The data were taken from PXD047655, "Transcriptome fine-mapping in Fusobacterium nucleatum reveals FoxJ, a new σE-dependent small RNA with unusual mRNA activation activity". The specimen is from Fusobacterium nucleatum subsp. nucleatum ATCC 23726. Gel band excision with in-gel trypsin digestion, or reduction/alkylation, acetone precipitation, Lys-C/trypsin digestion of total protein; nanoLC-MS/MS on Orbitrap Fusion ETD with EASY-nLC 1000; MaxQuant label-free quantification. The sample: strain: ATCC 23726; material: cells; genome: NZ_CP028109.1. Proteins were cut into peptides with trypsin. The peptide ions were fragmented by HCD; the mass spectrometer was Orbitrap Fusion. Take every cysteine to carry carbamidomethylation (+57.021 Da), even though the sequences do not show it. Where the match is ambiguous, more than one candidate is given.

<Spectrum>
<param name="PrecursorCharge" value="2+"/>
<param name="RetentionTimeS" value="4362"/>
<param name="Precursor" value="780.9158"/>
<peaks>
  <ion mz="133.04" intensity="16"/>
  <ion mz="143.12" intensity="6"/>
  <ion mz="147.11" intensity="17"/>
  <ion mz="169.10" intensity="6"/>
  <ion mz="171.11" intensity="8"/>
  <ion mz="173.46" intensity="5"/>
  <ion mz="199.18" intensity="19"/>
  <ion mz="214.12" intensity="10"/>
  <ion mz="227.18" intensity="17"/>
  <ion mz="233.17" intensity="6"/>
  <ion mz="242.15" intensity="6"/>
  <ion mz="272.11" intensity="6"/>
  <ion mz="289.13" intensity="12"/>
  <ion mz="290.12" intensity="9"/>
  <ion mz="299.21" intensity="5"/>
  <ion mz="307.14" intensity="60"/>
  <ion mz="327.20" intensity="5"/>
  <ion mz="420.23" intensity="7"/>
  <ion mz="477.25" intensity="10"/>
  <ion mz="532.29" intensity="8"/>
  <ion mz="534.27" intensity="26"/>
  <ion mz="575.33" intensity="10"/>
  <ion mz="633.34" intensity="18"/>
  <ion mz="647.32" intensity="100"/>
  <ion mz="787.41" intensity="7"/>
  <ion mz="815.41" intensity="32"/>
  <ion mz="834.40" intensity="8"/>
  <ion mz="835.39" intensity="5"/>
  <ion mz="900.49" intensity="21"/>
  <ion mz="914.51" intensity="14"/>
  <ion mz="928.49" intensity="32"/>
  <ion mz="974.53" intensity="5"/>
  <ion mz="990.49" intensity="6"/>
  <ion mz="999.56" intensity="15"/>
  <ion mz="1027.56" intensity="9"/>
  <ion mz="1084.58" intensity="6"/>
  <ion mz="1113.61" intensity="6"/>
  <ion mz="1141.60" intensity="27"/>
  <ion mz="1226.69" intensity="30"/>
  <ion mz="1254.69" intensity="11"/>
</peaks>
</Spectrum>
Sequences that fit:
  LFRDDPAIVGGLCK, probability 99%
Modifications: only the fixed ones; Chemical formula: C69H113N19O20S; Matched intensity: 86%; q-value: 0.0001; Protein's organism: Fusobacterium nucleatum; Neutral mass: 1559.817 Da; Stretches of unproven order: L1-D4, P6-A7
Peak identities:
| m/z | ion |
|---|---|
| 133.04 | imm(C(cam)) |
| 143.12 | internal GL-CO |
| 147.11 | y1 |
| 169.10 | internal PA |
| 171.11 | internal GL |
| 214.12 | internal VGG |
| 233.17 | a2 |
| 289.13 | y2-H2O |
| 290.12 | y2-NH3 |
| 307.14 | y2 |
| 327.20 | internal IVGG |
| 420.23 | y3 |
| 477.25 | y4 |
| 532.29 | b4 |
| 534.27 | y5 |
| 633.34 | y6 |
| 647.32 | b5 |
| 787.41 | a7 |
| 815.41 | b7 |
| 900.49 | a8 |
| 914.51 | y9 |
| 928.49 | b8 |
| 999.56 | a9 |
| 1027.56 | b9 |
| 1084.58 | b10 |
| 1113.61 | a11 |
| 1141.60 | b11 |
| 1226.69 | a12 |
| 1254.69 | b12 |